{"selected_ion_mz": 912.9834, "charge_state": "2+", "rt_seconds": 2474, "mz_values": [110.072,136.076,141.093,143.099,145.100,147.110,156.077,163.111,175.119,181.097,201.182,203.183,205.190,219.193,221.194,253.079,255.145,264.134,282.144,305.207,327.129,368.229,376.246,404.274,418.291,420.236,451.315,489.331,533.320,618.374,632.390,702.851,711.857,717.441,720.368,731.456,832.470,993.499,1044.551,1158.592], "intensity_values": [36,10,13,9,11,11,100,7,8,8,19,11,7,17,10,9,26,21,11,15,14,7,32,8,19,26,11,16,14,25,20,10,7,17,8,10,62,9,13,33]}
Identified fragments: 156.08 [y1], 832.47 [b5], 110.07 [imm(H)], 1158.59 [b8], 376.25 [b1], 255.15 [y2], 618.37 [b3], 717.44 [b4], 489.33 [b2], 327.13 [int PDN], 1044.55 [b7], 993.50 [y9], 368.23 [y3]
Putative IDs:
  [+304.2054]-ALEVDPDNPTTLVH: 0.99
PTMs: an iTRAQ 8-plex tag on the N-terminus
Theoretical neutral mass: 1823.9572 Da
Taxon: Penaeus vannamei
Neutral mass: 1823.952 Da
Termini: one end was not made by the enzyme

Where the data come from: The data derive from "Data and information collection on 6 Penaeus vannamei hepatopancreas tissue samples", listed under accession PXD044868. Sample from Penaeus vannamei. Digestion protease: trypsin. Run on Q Exactive HF.